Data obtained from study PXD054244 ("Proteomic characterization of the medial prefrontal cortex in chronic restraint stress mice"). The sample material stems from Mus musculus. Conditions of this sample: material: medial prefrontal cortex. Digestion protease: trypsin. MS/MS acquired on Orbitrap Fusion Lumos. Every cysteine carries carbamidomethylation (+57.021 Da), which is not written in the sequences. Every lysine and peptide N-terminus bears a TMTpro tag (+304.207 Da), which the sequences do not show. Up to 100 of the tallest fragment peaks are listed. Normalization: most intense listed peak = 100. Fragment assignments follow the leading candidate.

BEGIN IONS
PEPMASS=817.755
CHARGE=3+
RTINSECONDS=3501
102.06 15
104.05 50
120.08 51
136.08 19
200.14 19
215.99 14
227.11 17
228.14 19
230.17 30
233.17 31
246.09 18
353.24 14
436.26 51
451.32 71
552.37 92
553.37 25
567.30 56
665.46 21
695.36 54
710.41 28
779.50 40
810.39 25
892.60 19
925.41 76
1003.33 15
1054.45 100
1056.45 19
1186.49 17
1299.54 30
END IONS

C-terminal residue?
K = lysine.

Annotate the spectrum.
m/z 451.32: y1+
m/z 552.37: y2+
m/z 665.46: y3+
m/z 779.50: y4+
m/z 892.60: y5+
m/z 436.26: b1+
m/z 567.30: b2+
m/z 695.36: b3+
m/z 810.39: b4+
m/z 925.41: b5+
m/z 1054.45: b6+
m/z 1299.54: b8+
m/z 200.14: internal NI-CO
m/z 228.14: internal NI
m/z 246.09: internal MN
m/z 102.06: immonium E
m/z 104.05: immonium M
m/z 120.08: immonium F

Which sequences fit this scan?
MMQDDEMNIFINLTK
Assignment confidence: 0.90
Other possibilities: none